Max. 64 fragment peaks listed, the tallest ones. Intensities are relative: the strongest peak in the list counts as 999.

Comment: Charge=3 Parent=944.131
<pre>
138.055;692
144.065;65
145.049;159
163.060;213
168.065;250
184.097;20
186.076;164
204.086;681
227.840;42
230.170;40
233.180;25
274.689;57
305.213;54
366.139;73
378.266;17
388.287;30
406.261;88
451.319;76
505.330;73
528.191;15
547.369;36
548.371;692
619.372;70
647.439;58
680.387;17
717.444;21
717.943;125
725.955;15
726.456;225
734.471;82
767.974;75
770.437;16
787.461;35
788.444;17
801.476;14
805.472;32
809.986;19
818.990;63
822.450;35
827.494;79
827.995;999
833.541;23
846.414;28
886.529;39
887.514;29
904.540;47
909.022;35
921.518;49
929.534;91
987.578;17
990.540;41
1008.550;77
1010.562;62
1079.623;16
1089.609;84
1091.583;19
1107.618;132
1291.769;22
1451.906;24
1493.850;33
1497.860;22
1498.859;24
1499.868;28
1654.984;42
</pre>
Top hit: [TMTpro]-TVN[Glycan:HexNAc2Hex6]VSVPK[TMTpro]
Probability: 0.90
Matched intensity: 75%; Backbone bonds with an ion: 7 of 7; Protein: Lipid scramblase CLPTM1L (CLPTM1L, Q96KA5); Taxon: Homo sapiens; Observed mass: 2829.371 Da
Annotated peaks: y1 at 451.32, y2 at 548.37, y2++ at 274.69, y3 at 647.44, y4 at 734.47, y5 at 833.54, b1 at 406.26, b2 at 505.33, b3 at 619.37, b5 at 805.47, b6 at 904.54, y4-NH3 at 717.44, b5-H2O at 787.46, b5-NH3 at 788.44, b6-H2O at 886.53, b6-NH3 at 887.51, a1 at 378.27, HexNAc fragment at 138.06, HexNAc fragment at 144.07, HexNAc-2H2O at 168.07, HexNAc-H2O at 186.08, HexNAc at 204.09, HexHexNAc at 366.14, Hex2HexNAc at 528.19, Y0++ at 726.46, Y1++ at 828.00, Y2++ at 929.53, Y3++ at 1010.56, Y4++ at 1091.58, Y0 at 1451.91, Y1 at 1654.98, tag ion at 305.21

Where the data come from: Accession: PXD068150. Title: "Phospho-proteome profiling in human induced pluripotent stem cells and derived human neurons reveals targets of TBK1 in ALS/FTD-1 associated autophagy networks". The sample material stems from Homo sapiens. Experimental condition: method: TMTpro 18-plex, Orbitrap HCD MS2. The protease here was trypsin. Spectra were acquired by HCD fragmentation.